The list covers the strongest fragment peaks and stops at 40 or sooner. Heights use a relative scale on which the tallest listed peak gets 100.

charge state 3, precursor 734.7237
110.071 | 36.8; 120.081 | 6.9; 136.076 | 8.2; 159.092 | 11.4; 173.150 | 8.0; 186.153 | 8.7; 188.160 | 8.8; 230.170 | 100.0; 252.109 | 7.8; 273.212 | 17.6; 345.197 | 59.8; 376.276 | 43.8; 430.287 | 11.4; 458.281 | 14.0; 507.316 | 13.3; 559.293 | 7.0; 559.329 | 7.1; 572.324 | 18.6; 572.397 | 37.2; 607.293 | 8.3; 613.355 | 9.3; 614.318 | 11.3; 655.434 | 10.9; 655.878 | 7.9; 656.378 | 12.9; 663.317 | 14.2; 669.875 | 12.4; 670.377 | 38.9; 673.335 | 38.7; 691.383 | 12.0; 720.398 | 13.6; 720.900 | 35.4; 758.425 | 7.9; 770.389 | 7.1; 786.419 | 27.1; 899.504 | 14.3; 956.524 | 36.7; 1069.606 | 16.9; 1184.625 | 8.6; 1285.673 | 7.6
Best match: (+229.16)-EEANILGLHNET(+79.97)PVK(+229.16)
Match probability: 99%
Modifications: a TMT 6/10/11-plex tag on the N-terminus, phosphorylation on T12 and a TMT 6/10/11-plex tag on K15; Molecular formula: C88[13C]8H159N22[15N]2O32P; Calculated mass: 2201.1499 Da; Mass error: -0.3 ppm; Bonds covered: 8 of 14; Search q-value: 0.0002; From protein: Protein phosphatase PPM11, putative (PF3D7_1208900, Q8I5V9); Order not fixed by the main ion series: E1-A3, H9-T12, P13-V14
Labelled peaks: y1 at 376.276; y3 at 572.397; b3 at 559.293; b4 at 673.335; b5 at 786.419; b6 at 899.504; b7 at 956.524; b8 at 1069.606; y4-H3PO4 at 655.434; a5 at 758.425; imm(H) at 110.071; cleaved tag at 230.170

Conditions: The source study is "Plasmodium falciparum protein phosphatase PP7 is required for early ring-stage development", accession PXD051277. The origin of the sample is Plasmodium falciparum 3D7. Sample conditions: strain: 3D7 DiCre PP7-HA:loxP; material: schizonts (saponin-lysed parasite pellet); medium: RPMI 1640 with Albumax II in human erythrocytes; extract: SMOAC phosphopeptide enrichment, basic reversed-phase fractionation; tmt channels: vehicle (DMSO) vs rapamycin-induced PP7 disruption, 5 each; fraction: fraction 4. Protein cleavage by trypsin. Acquisition: HCD on Orbitrap Eclipse.